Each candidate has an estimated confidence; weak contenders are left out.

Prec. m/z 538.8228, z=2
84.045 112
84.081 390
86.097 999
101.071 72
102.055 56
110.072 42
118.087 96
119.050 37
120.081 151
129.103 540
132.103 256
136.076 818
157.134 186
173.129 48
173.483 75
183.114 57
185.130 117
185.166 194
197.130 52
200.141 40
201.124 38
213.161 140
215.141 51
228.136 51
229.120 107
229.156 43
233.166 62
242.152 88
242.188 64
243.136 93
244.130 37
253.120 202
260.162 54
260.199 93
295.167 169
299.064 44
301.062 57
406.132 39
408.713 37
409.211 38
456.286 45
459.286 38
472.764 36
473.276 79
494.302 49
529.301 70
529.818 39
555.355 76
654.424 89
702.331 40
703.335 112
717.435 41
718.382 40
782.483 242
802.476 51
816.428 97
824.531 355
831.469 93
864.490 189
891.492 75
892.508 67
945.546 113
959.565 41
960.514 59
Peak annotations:
132.103,y1+ +L
295.167,y2+ +Y
864.490,y7+
213.161,b2+ +VL
456.286,b4+ +DK
555.355,b5+ +V
654.424,b6+ +V
782.483,b7+ +Q
945.546,b8+ +Y
473.276,b8++
959.565,y8-H2O+
185.166,a2+
529.818,parent-H2O++
200.141,int(VQ-CO)
201.124,int(LD-CO)
228.136,int(VQ)
229.120,int(LD)
244.130,int(DK)
84.045,imm(Q-NH3)
84.081,imm(K-NH3)
86.097,imm(L/I)
101.071,imm(Q)
136.076,imm(Y)
Hits:
1) VLDKVVQYL (99%)
Modifications: none; Share of listed intensity explained: 54%; Source protein: Small G protein signaling modulator 2 (SGSM2, O43147); Precursor neutral mass: 1075.631 Da; Order taken from the database: V1-L2, D3-K4

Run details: The material is from Homo sapiens. Sample conditions: run type: fraction series; strain: SK-N-MC expressing HLA-A*02:01; material: cells; health: Ewing sarcoma; treatment: interferon gamma; dose: 100 IU/mL; time: 24 h; extract: HLA class I peptides (bb7.2 immunoprecipitation); fraction: 3. A protease was not used on the sample before the peptides were measured. Acquisition: HCD on Orbitrap Fusion.